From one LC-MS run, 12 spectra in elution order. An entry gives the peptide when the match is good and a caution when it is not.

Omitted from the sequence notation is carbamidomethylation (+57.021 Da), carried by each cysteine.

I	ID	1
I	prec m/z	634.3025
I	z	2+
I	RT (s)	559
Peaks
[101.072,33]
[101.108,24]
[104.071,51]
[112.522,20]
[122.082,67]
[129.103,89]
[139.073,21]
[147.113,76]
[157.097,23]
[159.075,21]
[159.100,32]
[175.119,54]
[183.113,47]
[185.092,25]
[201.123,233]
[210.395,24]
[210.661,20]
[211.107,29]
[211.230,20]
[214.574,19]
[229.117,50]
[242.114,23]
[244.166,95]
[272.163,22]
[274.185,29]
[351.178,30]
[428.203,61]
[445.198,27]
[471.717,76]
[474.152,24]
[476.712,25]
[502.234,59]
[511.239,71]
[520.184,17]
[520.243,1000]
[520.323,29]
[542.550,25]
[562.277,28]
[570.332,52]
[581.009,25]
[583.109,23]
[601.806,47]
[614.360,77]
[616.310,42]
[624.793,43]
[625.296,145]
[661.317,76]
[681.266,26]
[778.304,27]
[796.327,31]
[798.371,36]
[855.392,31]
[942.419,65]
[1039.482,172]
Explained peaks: 101.108 K immonium, 129.103 y1-18, 147.113 y1, 157.097 int PS-28, 185.092 int PS, 201.123 a2, 211.107 b2-18, 229.117 b2, 242.114 int PSG, 244.166 y2, 428.203 y9^2, 471.717 y10^2, 511.239 y11-18^2, 520.243 y11^2, 625.296 precursor-18^2, 661.317 y7, 798.371 y8, 855.392 y9, 942.419 y10, 1039.482 y11
Peptide matches:
1) EVPSGHGGESSPK [highly likely, 90%]
Modified residues: none
Share of listed intensity explained: 68%

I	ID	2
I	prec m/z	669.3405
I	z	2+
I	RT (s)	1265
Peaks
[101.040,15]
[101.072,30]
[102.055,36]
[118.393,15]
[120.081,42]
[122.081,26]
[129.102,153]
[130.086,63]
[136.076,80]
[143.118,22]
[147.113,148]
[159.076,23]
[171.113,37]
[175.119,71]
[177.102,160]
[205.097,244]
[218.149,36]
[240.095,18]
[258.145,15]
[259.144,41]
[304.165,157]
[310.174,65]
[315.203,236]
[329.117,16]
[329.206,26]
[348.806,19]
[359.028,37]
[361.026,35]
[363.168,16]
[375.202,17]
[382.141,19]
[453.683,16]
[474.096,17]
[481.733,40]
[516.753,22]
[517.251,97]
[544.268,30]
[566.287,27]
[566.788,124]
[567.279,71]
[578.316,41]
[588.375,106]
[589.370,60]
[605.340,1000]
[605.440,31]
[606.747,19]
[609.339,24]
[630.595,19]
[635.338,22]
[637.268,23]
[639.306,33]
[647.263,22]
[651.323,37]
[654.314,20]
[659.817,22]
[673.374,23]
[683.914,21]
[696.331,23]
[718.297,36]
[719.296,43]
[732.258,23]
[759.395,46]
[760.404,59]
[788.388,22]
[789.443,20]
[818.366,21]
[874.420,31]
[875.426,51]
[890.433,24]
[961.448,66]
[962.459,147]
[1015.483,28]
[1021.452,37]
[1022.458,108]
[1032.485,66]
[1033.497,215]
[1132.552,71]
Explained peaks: no assignments
Peptide matches: not identified
Some peaks fit a peptide that may have been co-isolated: GFVASDSKNDPAK/2 at m/z 668.33, with 147.113 y1, 205.097 b2, 218.149 y2, 304.165 b3, 315.203 y3, 375.202 b4, 759.395 y7, 1021.452 b10

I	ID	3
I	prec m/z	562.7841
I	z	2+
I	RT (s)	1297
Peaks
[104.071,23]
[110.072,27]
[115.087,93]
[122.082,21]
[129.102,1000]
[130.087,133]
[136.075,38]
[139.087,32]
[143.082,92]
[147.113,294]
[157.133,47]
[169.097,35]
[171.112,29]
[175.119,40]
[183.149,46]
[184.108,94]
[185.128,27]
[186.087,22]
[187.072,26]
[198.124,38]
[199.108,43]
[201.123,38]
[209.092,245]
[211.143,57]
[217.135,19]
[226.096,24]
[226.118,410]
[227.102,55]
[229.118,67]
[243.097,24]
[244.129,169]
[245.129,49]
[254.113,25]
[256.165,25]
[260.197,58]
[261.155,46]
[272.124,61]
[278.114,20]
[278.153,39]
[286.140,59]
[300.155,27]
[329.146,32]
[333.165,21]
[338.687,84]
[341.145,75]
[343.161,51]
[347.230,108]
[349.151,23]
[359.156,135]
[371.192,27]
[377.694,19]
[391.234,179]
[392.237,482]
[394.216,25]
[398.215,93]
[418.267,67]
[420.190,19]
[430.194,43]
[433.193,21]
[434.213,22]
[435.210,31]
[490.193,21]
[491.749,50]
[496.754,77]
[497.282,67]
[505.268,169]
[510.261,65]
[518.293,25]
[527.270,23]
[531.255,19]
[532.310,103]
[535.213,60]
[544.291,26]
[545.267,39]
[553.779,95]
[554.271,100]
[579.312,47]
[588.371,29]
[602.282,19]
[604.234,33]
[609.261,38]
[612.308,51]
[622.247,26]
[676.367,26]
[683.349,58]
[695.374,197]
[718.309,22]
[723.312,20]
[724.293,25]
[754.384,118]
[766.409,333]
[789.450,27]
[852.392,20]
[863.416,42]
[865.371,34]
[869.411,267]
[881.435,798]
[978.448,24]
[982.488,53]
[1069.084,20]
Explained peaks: 129.102 y1-18, 130.087 y1-17, 136.075 Y immonium, 147.113 y1, 186.087 int NA, 187.072 int DA, 201.123 int SL, 226.118 b2-18, 227.102 b2-17, 244.129 b2, 260.197 y2, 278.114 int YN, 341.145 b3-18, 347.230 y3, 349.151 int AYN, 359.156 b3, 418.267 y4, 420.190 int AYNA, 430.194 b4, 433.193 b8^2, 496.754 y9-17^2, 505.268 y9^2, 532.310 y5, 553.779 precursor-18^2, 554.271 precursor-17^2, 695.374 y6, 766.409 y7, 863.416 y8-18, 865.371 b8, 881.435 y8, 978.448 b9
Peptide matches:
1) DKDAYNASLK [almost certain, 99%]
Modified residues: none
Share of listed intensity explained: 55%

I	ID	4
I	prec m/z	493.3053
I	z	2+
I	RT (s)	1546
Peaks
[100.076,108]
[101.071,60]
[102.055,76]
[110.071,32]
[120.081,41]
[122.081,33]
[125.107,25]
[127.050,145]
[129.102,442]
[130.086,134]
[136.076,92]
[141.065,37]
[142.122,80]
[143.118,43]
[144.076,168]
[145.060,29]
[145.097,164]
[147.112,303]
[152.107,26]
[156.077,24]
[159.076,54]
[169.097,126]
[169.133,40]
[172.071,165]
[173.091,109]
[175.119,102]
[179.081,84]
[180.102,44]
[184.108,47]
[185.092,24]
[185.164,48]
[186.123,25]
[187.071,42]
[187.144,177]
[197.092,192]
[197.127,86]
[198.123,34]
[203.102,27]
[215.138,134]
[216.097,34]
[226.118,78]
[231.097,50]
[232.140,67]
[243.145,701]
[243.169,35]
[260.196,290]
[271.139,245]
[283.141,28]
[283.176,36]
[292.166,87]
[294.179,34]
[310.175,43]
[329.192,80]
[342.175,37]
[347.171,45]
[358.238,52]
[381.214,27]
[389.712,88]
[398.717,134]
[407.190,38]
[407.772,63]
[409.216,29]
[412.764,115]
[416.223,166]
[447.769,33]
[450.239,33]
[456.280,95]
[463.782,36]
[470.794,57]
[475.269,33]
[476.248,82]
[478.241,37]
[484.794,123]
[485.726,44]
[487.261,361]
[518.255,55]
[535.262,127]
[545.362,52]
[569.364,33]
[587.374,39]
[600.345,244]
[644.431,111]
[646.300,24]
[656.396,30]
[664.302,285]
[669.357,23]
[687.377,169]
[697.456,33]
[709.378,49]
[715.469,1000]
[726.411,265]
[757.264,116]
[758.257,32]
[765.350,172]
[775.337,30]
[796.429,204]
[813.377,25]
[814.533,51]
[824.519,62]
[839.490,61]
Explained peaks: no assignments
Peptide matches: unidentified

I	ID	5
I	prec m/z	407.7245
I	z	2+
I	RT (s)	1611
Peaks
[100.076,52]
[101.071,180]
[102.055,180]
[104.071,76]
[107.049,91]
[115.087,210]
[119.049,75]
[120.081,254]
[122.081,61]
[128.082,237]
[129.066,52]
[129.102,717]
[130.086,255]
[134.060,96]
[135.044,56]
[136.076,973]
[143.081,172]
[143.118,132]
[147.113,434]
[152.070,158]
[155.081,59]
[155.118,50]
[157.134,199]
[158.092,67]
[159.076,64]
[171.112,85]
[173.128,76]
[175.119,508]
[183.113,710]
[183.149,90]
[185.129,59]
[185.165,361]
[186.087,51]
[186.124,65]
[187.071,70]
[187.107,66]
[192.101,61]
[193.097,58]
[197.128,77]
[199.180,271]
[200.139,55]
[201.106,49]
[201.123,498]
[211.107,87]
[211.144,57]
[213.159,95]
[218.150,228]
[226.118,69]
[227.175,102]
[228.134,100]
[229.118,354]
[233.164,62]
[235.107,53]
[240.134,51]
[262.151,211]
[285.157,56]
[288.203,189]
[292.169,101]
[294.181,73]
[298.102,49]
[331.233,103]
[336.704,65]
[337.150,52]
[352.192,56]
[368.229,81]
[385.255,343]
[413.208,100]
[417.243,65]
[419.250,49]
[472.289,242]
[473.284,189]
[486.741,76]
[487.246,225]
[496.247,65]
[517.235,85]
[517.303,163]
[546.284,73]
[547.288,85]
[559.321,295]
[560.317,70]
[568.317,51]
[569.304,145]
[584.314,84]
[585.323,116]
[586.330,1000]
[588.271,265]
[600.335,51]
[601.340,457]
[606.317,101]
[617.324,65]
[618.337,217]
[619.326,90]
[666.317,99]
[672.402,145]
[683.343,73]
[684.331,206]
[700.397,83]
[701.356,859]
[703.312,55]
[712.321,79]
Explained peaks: 158.092 y1-17, 175.119 y1, 201.123 a2, 211.107 b2-18, 228.134 y4-17^2, 229.118 b2, 285.157 y5-17^2, 288.203 y2, 368.229 y3-17, 385.255 y3, 472.289 y4, 568.317 y5-18, 569.304 y5-17, 586.330 y5, 683.343 y6-18, 684.331 y6-17, 701.356 y6
Peptide matches:
1) LDNSPLR [highly likely, 95%]
Modified residues: none
Share of listed intensity explained: 29%

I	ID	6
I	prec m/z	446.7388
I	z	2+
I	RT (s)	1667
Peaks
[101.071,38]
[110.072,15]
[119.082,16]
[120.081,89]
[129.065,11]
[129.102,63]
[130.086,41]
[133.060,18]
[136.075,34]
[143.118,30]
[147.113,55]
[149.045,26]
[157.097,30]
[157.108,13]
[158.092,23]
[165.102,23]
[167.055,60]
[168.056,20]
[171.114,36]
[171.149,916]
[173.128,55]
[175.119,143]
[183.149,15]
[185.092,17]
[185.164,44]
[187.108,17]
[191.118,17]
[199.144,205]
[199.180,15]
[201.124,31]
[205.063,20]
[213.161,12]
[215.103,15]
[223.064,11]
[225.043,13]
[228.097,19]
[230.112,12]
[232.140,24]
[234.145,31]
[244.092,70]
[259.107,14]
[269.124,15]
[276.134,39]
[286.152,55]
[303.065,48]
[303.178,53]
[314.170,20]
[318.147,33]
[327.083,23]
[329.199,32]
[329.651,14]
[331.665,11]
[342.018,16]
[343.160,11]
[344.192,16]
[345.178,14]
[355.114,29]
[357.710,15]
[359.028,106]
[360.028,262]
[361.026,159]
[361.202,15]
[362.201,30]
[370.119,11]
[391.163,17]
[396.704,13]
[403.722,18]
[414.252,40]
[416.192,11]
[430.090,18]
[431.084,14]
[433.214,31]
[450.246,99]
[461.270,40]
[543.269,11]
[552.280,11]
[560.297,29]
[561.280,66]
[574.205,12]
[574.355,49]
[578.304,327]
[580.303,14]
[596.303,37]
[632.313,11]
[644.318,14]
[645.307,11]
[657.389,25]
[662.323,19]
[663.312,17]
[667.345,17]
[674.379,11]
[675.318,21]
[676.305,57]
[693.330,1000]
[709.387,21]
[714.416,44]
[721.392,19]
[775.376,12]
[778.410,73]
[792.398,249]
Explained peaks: no assignments
Peptide matches: unidentified
Some peaks fit a peptide that may have been co-isolated: VVDQFQR/2 at m/z 446.24, with 175.119 y1, 199.144 b2, 303.178 y2, 314.170 b3, 450.246 y3, 578.304 y4, 693.330 y5, 792.398 y6

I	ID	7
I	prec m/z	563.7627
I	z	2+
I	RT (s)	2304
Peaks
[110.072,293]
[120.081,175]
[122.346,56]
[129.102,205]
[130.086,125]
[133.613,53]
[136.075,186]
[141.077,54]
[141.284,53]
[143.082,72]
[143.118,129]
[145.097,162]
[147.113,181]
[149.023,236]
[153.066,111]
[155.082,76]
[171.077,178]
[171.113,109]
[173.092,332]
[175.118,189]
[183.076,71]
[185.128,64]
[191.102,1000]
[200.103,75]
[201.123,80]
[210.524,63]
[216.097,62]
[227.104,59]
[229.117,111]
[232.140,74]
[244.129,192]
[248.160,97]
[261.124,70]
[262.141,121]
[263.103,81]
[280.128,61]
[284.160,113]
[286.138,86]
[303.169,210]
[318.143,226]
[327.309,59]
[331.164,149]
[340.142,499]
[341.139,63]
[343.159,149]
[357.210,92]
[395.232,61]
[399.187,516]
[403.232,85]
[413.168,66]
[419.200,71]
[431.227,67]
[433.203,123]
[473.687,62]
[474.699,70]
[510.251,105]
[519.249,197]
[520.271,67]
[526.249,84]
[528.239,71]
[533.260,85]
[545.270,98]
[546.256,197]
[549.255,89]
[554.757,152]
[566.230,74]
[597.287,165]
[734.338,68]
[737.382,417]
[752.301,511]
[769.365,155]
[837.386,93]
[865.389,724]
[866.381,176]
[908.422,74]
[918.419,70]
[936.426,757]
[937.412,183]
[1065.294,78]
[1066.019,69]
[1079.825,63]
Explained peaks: no assignments
Peptide matches: unidentified

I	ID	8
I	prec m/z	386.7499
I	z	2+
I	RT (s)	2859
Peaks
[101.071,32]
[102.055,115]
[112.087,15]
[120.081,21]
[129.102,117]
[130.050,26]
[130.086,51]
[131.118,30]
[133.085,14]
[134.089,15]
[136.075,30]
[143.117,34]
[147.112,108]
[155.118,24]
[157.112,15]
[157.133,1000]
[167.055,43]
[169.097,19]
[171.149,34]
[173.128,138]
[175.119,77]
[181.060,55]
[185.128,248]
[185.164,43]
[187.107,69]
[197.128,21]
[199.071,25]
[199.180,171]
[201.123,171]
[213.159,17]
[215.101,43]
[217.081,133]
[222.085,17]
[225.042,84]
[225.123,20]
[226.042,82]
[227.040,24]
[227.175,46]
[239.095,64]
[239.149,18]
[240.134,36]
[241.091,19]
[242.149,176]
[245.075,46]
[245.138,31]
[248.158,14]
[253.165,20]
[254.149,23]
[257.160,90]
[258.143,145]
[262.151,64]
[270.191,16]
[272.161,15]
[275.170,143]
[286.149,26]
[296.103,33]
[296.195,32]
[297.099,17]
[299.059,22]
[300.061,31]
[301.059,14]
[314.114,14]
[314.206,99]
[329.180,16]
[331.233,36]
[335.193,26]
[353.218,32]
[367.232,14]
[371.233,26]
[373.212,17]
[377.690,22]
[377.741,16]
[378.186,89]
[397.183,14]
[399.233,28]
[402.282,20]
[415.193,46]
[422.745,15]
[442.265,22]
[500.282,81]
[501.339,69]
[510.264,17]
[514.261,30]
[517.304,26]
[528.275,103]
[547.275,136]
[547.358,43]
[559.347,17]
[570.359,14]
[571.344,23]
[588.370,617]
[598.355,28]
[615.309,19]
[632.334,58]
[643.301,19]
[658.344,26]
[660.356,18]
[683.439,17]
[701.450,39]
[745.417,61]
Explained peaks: 101.071 Q immonium, 129.102 y1-18, 130.086 y1-17, 147.112 y1, 157.133 a2, 173.128 int LS-28, 185.128 b2, 199.180 int IL-28, 201.123 int LS, 227.175 int IL, 242.149 int LQ, 254.149 b3-18, 257.160 y2-18, 258.143 y2-17, 272.161 b3, 275.170 y2, 296.195 int LSI-18, 314.206 int LSI, 367.232 b4-18, 377.741 precursor-18^2, 442.265 int SILQ, 501.339 y4, 570.359 y5-18, 571.344 y5-17, 588.370 y5, 683.439 y6-18, 701.450 y6
Peptide matches:
1) ALSILQK [more likely than not, 70%]
2) something else [less likely, 30%]

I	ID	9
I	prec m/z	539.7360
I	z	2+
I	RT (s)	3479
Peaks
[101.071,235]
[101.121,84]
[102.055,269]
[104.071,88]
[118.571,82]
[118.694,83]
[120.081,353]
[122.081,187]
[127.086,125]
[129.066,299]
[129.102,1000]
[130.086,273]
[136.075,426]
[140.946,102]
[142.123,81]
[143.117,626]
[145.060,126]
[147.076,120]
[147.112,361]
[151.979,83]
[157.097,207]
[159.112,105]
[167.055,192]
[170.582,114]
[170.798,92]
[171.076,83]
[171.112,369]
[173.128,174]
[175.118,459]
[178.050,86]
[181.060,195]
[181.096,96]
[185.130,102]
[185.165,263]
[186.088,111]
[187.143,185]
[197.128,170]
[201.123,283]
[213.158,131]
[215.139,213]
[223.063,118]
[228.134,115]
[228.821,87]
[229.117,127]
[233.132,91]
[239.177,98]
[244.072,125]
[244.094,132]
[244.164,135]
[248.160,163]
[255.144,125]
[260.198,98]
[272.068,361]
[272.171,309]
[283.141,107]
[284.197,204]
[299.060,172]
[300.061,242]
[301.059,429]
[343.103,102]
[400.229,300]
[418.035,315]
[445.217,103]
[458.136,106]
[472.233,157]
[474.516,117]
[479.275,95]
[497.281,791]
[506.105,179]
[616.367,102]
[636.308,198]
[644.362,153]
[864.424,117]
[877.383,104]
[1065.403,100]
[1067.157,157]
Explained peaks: no assignments
Peptide matches: none found

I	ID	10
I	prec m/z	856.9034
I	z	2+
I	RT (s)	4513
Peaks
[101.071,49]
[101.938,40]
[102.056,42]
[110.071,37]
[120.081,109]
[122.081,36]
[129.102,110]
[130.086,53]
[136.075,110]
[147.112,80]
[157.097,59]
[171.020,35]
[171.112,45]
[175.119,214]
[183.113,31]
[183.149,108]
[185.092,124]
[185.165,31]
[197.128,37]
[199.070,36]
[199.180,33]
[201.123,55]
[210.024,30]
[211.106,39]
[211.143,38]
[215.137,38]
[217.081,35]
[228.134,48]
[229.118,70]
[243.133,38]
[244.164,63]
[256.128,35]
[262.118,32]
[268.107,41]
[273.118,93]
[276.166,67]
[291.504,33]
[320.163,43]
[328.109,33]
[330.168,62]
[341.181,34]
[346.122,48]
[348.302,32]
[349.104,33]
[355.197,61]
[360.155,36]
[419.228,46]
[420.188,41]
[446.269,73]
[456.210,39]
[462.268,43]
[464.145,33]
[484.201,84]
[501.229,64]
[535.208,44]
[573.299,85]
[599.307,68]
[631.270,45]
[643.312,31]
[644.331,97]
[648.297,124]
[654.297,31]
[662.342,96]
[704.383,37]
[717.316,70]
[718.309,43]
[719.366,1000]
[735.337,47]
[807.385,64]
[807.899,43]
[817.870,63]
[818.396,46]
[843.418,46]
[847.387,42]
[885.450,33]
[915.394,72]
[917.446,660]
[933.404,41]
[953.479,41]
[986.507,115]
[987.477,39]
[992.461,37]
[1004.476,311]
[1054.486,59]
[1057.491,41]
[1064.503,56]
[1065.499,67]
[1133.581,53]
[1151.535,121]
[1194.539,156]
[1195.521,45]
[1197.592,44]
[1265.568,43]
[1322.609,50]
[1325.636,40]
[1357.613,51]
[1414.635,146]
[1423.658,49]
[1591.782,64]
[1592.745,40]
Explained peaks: no assignments
Peptide matches: none found

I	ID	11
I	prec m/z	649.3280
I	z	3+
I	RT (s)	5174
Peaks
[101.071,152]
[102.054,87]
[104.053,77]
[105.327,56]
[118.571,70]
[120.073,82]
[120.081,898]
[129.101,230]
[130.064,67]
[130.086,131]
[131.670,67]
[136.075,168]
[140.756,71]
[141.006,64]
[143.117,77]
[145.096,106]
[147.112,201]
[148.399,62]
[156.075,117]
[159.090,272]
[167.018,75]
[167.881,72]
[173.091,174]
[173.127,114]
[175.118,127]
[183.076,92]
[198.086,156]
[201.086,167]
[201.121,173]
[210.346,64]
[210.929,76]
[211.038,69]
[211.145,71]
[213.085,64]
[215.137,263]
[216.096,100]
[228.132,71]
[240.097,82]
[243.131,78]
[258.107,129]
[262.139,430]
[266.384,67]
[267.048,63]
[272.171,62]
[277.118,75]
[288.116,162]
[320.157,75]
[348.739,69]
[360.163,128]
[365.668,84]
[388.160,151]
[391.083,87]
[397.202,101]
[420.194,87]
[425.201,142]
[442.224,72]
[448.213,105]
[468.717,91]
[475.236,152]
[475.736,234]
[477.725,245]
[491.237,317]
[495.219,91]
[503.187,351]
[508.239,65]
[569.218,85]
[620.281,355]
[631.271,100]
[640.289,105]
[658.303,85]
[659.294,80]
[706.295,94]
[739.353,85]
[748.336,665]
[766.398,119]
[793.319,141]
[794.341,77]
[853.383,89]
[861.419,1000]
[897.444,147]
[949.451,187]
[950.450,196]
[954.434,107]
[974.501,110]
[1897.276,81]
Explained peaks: 101.071 a1, 102.054 E immonium, 104.053 M immonium, 175.118 y1, 240.097 b2-18, 258.107 b2, 365.668 y6-18^2, 425.201 b4-17, 442.224 b4, 491.237 y4, 620.281 y5, 640.289 b6-18, 658.303 b6, 739.353 b7-18, 748.336 y6, 861.419 y7, 974.501 y8
Peptide matches:
1) QEAIESVNTILQEANMR [almost certain, 99%]
Modified residues: none
Share of listed intensity explained: 29%

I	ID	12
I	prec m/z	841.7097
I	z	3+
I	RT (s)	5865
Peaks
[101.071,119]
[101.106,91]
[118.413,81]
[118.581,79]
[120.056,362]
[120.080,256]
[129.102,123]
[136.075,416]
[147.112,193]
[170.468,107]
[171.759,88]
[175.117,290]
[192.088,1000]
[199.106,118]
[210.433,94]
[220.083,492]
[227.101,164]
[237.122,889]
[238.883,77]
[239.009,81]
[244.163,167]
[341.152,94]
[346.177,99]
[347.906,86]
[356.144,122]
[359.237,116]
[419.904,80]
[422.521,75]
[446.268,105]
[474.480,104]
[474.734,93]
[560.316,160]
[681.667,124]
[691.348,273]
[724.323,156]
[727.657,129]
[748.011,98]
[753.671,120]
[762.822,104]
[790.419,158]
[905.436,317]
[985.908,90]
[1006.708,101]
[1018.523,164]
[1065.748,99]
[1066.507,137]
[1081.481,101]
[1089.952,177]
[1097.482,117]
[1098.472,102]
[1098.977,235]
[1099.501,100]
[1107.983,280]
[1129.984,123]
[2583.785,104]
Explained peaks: no assignments
Peptide matches: unidentified

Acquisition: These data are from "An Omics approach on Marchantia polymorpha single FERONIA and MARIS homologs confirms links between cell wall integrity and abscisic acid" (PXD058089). The biological material was derived from Marchantia polymorpha. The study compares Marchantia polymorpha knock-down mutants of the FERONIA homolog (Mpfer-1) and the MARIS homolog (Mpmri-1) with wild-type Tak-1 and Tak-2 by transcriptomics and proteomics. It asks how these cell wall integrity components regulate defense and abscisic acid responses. Experimental condition: run type: fraction series; material: thallus with rhizoids; pooled conditions: Tak-1, Tak-2, Mpfer-1, Mpmri-1; extract: strong cation exchange fractionation; fraction: SCX fraction 6. The protease used was trypsin. Recorded with HCD fragmentation (instrument: Q Exactive Plus).